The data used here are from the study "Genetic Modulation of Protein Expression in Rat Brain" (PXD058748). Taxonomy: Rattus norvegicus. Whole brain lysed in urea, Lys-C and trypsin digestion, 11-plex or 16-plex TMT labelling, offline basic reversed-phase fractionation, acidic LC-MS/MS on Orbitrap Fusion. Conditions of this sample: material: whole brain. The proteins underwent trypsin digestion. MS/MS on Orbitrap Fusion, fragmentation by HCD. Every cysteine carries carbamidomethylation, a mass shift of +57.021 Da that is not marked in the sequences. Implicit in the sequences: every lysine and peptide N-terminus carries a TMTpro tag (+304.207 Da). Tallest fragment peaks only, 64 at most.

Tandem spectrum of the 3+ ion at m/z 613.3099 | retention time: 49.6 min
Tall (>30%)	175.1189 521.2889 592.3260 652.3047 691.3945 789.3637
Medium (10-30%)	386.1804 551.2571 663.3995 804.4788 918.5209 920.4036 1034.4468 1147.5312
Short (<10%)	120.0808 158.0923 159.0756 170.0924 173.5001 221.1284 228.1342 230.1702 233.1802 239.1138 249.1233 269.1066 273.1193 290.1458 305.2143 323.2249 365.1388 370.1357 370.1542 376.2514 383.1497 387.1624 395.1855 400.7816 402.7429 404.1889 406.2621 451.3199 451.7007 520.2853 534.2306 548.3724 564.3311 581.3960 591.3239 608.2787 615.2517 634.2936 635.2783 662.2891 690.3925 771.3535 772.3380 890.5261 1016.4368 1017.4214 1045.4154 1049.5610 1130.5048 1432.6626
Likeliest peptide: TDAVINMHTFNDR
Match confidence: 0.99
PTMs: only the fixed ones; Matched intensity: 88%; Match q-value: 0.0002; Protein match: Glutamate receptor ionotropic, kainate 3 (Grik3, P42264)
Peaks accounted for: 120.0808 imm F, 158.0923 y(1)-NH3, 175.1189 y(1), 221.1284 int TF-CO, 228.1342 int IN, 239.1138 int HT, 249.1233 int TF, 269.1066 int MH, 273.1193 y(2)-NH3, 290.1458 y(2), 305.2143 tag ion, 370.1542 int MHT, 383.1497 int NMH, 386.1804 y(3)-H2O, 387.1624 y(3)-NH3, 395.1855 y(6)++, 404.1889 y(3), 406.2621 b(1), 451.7007 y(7)-H2O++, 521.2889 b(2), 534.2306 y(4)-NH3, 551.2571 y(4), 564.3311 a(3), 592.3260 b(3), 634.2936 y(5)-H2O, 635.2783 y(5)-NH3, 652.3047 y(5), 663.3995 a(4), 691.3945 b(4), 771.3535 y(6)-H2O, 772.3380 y(6)-NH3, 789.3637 y(6), 804.4788 b(5), 890.5261 a(6), 918.5209 b(6), 920.4036 y(7), 1016.4368 y(8)-H2O, 1017.4214 y(8)-NH3, 1034.4468 y(8), 1049.5610 b(7), 1130.5048 y(9)-NH3, 1147.5312 y(9), 1432.6626 y(12)